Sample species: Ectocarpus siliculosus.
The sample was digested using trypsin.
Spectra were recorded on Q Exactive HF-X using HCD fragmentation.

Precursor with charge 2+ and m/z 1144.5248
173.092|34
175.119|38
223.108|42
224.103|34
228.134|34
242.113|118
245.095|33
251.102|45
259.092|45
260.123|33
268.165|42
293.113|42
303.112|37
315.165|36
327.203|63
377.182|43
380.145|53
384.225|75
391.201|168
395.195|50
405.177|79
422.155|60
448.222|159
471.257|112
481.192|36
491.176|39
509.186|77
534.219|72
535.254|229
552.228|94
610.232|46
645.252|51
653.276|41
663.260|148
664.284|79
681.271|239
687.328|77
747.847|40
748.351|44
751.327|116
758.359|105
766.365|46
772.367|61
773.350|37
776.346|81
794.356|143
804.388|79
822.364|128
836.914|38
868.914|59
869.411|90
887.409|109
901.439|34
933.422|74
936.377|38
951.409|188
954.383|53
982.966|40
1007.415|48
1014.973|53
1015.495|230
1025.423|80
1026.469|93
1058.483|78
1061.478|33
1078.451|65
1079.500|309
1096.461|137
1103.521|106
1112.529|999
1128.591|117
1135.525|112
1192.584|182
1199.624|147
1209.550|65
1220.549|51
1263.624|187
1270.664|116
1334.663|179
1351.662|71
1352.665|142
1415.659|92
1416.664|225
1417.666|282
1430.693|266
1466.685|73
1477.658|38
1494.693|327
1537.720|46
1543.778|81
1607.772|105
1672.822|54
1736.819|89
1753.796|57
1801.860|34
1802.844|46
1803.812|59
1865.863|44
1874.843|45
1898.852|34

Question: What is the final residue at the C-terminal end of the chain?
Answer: Lysine, symbol K.

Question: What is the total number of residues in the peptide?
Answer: Its length is 21 residues.

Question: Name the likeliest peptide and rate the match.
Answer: ATSYEEIC(+57.02)AAIKEASESGPM(+15.99)K, secure, 99%

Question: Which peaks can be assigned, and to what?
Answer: b(2) (173.092), internal-SY-28 (223.108), b(3)-18 (242.113), internal-PM(+15.99) (245.095), internal-SY (251.102), internal-EE (259.092), b(3) (260.123), internal-YE (293.113), internal-C(+57.02)AA (303.112), y(3)-64 (327.203), internal-SYE (380.145), y(4)-64 (384.225), y(3) (391.201), b(4)-18 (405.177), internal-YEE (422.155), y(4) (448.222), y(5)-64 (471.257), internal-TSYE (481.192), internal-SYEE (509.186), b(5)-18 (534.219), y(5) (535.254), b(5) (552.228), a(6) (653.276), b(6)-18 (663.260), b(6) (681.271), y(7)-64 (687.328), y(14)(2+) (747.847), y(14)(2+) 13C (748.351), y(7) (751.327), a(7) (766.365), b(7)-18 (776.346), b(7) (794.356), y(15)(2+) (804.388), y(8) (822.364), y(16)-64(2+) (836.914), y(16)(2+) (868.914), y(16)(2+) 13C (869.411), y(9)-64 (887.409), b(8)-18 (936.377), y(9) (951.409), b(8) (954.383), y(18)-64(2+) (982.966), b(9)-18 (1007.415), y(18)(2+) (1014.973), b(9) (1025.423), y(19)(2+) (1058.483), b(10)-18 (1078.451), y(10) (1079.500), b(10) (1096.461), precursor-64(2+) (1112.529), y(11)-64 (1128.591), precursor-18(2+) (1135.525), y(11) (1192.584), y(12)-64 (1199.624), b(11) (1209.550), y(12) (1263.624), y(13)-64 (1270.664), y(13) (1334.663), y(14)-64 (1430.693), b(13) (1466.685), y(14)-17 (1477.658), y(14) (1494.693), b(14) (1537.720), y(15)-64 (1543.778), y(15) (1607.772), y(16)-64 (1672.822), y(16) (1736.819), b(16) (1753.796), y(17)-64 (1801.860), y(17) (1865.863)